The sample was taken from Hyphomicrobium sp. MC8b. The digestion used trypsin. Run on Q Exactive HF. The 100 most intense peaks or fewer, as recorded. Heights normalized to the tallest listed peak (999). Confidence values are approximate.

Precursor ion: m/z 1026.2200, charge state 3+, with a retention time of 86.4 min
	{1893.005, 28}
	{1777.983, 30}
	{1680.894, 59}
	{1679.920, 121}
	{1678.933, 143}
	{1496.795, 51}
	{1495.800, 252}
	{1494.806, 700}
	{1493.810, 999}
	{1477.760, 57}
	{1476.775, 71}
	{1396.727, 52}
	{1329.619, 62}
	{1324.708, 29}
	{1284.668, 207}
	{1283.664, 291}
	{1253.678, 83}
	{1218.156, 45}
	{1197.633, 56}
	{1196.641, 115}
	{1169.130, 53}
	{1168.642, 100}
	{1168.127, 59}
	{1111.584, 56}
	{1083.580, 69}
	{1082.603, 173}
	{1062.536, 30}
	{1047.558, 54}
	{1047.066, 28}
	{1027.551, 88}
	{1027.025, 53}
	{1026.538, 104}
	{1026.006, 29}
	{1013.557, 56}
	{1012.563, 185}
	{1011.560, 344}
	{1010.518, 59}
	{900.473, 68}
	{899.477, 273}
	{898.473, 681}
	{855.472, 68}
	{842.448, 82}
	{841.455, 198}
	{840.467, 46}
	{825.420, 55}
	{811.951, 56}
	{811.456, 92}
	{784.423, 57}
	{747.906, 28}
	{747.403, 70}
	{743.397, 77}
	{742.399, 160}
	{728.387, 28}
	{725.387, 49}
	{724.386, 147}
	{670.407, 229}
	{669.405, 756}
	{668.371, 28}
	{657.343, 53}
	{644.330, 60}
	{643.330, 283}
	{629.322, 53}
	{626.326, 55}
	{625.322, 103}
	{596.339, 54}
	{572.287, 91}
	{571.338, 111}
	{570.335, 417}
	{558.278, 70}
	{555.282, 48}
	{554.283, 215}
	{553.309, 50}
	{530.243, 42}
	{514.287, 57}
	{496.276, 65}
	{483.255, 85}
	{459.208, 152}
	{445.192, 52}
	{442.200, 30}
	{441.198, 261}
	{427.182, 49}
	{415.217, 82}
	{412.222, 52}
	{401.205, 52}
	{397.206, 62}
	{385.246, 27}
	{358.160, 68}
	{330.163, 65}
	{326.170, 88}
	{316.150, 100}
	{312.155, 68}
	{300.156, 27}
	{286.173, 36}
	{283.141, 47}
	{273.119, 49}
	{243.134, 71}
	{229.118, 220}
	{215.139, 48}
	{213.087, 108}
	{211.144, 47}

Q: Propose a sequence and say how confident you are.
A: DIETLAVLESLDVGKPISNALGGDVPNAIR (0.99)

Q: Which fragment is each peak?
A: int. PI = 211.144 | int. TL = 215.139 | b2 = 229.118 | int. IE = 243.134 | int. SNA = 273.119 | int. PNA = 283.141 | int. TLA = 286.173 | int. DVP = 312.155 | int. SLD = 316.150 | a3 = 330.163 | b3 = 358.160 | int. TLAV = 385.246 | y8-H2O^2 = 412.222 | int. ETLA = 415.217 | b4-H2O = 441.198 | b4-H2O M+1 = 442.200 | int. ESLD = 445.192 | b4 = 459.208 | int. PISNA = 483.255 | y5-NH3 = 553.309 | b5-H2O = 554.283 | b5-H2O M+1 = 555.282 | y5 = 570.335 | y5 M+1 = 571.338 | b5 = 572.287 | int. PISNAL = 596.339 | b6-H2O = 625.322 | b6-H2O M+1 = 626.326 | b6 = 643.330 | b6 M+1 = 644.330 | y6 = 669.405 | y6 M+1 = 670.407 | b7-H2O = 724.386 | b7-H2O M+1 = 725.387 | b7 = 742.399 | b7 M+1 = 743.397 | y15^2 = 747.403 | y15^2 M+1 = 747.906 | y7 = 784.423 | y16^2 = 811.456 | y16^2 M+1 = 811.951 | y8 = 841.455 | b8 = 855.472 | y9 = 898.473 | y9 M+1 = 899.477 | y9 M+2 = 900.473 | y10 = 1011.560 | y10 M+1 = 1012.563 | y10 M+2 = 1013.557 | y21^2 = 1047.066 | y21^2 M+1 = 1047.558 | y11 = 1082.603 | y22^2 = 1111.584 | y23^2 = 1168.127 | y12 = 1196.641 | y13 = 1283.664 | y13 M+1 = 1284.668 | y14 = 1396.727 | y15-NH3 = 1476.775 | y15 = 1493.810 | y15 M+1 = 1494.806 | y15 M+2 = 1495.800 | y15 M+3 = 1496.795 | y17 = 1678.933 | b16 = 1680.894 | y18 = 1777.983 | y19 = 1893.005

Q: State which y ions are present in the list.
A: y5, y6, y7, y8, y9, y10, y11, y12, y13, y14, y15, y16, y17, y18, y19, y21, y22 and y23.